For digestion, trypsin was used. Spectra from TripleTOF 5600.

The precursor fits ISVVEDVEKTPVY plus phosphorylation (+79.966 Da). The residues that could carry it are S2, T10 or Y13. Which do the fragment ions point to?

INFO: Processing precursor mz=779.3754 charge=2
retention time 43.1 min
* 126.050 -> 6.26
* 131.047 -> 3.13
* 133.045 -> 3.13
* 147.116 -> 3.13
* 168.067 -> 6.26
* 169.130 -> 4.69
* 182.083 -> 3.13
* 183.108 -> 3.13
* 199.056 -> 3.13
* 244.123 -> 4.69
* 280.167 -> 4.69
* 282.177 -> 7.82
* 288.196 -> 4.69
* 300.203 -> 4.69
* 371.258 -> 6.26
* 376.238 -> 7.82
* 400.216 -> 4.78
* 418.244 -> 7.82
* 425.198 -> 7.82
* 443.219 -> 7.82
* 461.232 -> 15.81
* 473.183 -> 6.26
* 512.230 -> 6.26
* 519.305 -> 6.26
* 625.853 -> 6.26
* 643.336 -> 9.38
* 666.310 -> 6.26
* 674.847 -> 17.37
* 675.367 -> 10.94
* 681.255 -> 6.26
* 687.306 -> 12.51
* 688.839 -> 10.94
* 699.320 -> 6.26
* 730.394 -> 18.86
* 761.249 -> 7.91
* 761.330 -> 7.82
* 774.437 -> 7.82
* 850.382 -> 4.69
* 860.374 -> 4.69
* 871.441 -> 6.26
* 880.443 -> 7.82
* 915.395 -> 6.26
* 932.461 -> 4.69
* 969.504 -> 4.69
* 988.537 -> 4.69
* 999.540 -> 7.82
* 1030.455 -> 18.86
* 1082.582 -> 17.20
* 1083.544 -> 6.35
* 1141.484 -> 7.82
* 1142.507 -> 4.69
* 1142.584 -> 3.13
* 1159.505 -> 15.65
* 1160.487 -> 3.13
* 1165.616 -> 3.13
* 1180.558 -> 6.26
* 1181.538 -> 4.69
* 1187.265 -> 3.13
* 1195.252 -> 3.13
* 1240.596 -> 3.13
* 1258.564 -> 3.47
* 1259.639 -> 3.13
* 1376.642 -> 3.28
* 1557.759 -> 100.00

The site is T10: ISVVEDVEKT[Phospho]PVY. Evidence: y1 at 182.083, b12++ at 688.839 and b10 at 1180.558. Fits T10. Does not fit Y13. y5 at 687.306, y8 at 1030.455 and y9 at 1159.505 can be matched with the modification on T10, but not with it on S2.

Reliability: confident, 98%
Interpreted peaks:
1557.759 precursor
730.394 precursor-H3PO4++
1030.455 y8
1082.582 b10-H3PO4
461.232 y4-H3PO4
1159.505 y9
687.306 y5
688.839 b12++
643.336 b6
282.177 b3-H2O
443.219 internal VVED
999.540 b9
1141.484 y9-H2O
871.441 b8
1180.558 b10
932.461 y8-H3PO4
1258.564 y10
182.083 y1
1259.639 y11-H3PO4